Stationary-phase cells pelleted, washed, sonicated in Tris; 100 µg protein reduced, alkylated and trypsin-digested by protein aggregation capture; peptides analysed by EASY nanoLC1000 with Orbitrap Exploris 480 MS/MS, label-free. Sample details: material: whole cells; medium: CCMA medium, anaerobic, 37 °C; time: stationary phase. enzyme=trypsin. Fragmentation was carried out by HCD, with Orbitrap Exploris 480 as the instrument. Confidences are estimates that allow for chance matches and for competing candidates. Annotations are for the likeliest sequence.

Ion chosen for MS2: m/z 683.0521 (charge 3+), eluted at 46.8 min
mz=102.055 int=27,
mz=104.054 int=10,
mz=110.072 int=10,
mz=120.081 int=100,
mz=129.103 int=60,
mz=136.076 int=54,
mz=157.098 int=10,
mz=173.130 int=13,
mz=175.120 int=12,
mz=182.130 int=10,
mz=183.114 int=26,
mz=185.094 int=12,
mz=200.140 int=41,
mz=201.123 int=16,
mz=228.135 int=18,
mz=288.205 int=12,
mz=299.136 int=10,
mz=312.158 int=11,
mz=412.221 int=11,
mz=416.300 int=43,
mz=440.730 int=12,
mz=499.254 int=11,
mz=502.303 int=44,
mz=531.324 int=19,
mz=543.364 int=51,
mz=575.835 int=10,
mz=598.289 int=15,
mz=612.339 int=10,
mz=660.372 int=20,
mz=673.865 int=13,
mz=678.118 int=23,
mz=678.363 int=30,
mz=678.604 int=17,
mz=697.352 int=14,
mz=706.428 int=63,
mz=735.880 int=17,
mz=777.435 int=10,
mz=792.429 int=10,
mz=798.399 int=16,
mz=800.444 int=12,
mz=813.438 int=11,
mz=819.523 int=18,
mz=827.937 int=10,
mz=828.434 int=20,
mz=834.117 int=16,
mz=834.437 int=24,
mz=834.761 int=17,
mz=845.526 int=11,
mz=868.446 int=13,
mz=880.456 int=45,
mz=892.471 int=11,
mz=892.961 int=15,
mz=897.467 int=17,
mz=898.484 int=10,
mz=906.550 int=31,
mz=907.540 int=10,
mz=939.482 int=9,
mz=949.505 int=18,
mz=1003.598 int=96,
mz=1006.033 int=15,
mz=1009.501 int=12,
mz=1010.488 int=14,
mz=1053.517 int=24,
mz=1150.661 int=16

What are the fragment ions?
102.055 -> immonium E; 120.081 -> immonium F; 129.103 -> internal GV-CO; 136.076 -> immonium Y; 157.098 -> internal GV; 173.130 -> a2; 175.120 -> y1; 183.114 -> b2-H2O; 185.094 -> internal SP; 201.123 -> b2; 288.205 -> y2; 299.136 -> internal PSN; 412.221 -> internal PSNI; 499.254 -> b5; 502.303 -> y9^2; 543.364 -> y5; 575.835 -> y10^2; 598.289 -> internal PSNIGE; 612.339 -> b6; 706.428 -> y6; 798.399 -> b8; 880.456 -> b9-NH3; 897.467 -> b9; 906.550 -> y8; 1003.598 -> y9; 1150.661 -> y10

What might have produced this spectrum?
{"ISPSNIGEVFPSIYGVVLR": 0.99}
Further peaks fit a co-eluting peptide: QVTMEKLLEALKANFEGYEDIRK, charge 4, m/z 682.12; its peaks: 228.135 -> b2; 416.300 -> y3; 531.324 -> y4; 660.372 -> y5; 1009.501 -> y8